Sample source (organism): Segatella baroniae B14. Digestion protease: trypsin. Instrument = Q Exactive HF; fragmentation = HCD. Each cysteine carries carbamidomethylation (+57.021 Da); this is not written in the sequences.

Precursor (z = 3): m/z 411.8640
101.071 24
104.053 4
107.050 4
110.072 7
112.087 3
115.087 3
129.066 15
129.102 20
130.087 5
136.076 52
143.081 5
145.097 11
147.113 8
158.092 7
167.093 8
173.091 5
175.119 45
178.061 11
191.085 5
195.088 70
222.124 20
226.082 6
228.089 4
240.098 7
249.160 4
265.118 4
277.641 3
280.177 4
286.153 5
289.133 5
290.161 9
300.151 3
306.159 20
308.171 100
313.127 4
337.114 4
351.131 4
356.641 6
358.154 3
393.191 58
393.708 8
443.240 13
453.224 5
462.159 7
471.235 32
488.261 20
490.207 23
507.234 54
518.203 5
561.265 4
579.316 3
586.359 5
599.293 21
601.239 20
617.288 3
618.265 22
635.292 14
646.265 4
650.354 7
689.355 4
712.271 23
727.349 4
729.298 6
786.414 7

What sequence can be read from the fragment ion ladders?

Since the precursor at m/z 411.8640 has charge 3+, its neutral mass is 1232.570 Da.

y-ion series, C-terminus onward, starting at 19.018 (water plus a proton):
y1 175.119: +156.101 = R
y2 306.159: +131.040 = M
y3 393.191: +87.032 = S
y4 507.234: +114.043 = N
y5 635.292: +128.058 = Q
Last y ion to whole peptide (MH+): 598.29 = an open gap

Reading from the N-terminal end, the b series starts at a proton (1.007):
b2 195.088: +194.081 = tentatively G + H, order unknown
b3 308.171: +113.083 = L/I
b4 471.235: +163.064 = Y
b5 599.293: +128.058 = Q
b6 727.349: +128.056 = Q

So far the sequence reads {194.081}LYQQNSMR, with masses in place of the unread parts. I and L are not distinguished.

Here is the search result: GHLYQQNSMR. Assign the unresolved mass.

GH accounts for the 194.081 gap (calc. 194.080).
Whole peptide: calculated 1232.572 Da, measured 1232.570.

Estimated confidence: 0.99
Identified fragments: 101.071 immonium Q, 104.053 immonium M, 110.072 immonium H, 112.087 immonium R-NH3, 136.076 immonium Y, 158.092 y1-NH3, 167.093 a2, 175.119 y1, 195.088 b2, 280.177 a3, 289.133 y2-NH3, 290.161 b3-H2O, 300.151 b5²⁺, 306.159 y2, 308.171 b3, 393.191 y3, 443.240 a4, 453.224 b4-H2O, 471.235 b4, 490.207 y4-NH3, 507.234 y4, 599.293 b5, 617.288 y5-H2O, 618.265 y5-NH3, 635.292 y5, 727.349 b6